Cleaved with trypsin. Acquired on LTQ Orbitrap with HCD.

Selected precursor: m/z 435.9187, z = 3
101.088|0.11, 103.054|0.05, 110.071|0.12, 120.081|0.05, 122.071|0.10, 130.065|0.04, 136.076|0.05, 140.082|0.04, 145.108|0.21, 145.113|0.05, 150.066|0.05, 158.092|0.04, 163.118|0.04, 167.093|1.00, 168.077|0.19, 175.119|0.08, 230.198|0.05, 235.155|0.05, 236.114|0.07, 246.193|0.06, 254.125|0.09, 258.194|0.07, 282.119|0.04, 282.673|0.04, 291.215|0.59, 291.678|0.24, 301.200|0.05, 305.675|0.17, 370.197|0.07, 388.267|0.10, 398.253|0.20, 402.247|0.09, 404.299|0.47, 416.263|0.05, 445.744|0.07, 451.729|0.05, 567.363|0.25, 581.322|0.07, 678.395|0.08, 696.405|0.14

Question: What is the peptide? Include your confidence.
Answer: (itraq4)-LASH(cam)EYLK(itraq4) (prob. 90%)

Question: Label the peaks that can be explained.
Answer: y1 at 291.215; y2 at 404.299; y3 at 567.363; y4 at 696.405; y5 2+ at 445.744; b1 at 258.194; b3 at 416.263; b4 2+ at 305.675; b5 2+ at 370.197; b6 2+ at 451.729; y4-H2O at 678.395; b3-H2O at 398.253; a1 at 230.198; a3 at 388.267; internal-SH(cam)-CO at 254.125; internal-SH(cam) at 282.119; H immonium at 110.071; Y immonium at 136.076; tag ion at 145.108

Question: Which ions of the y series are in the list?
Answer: y1, y2, y3, y4 and y5.

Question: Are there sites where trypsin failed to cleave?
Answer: Zero missed sites.

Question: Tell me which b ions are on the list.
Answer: b1, b3, b4, b5 and b6.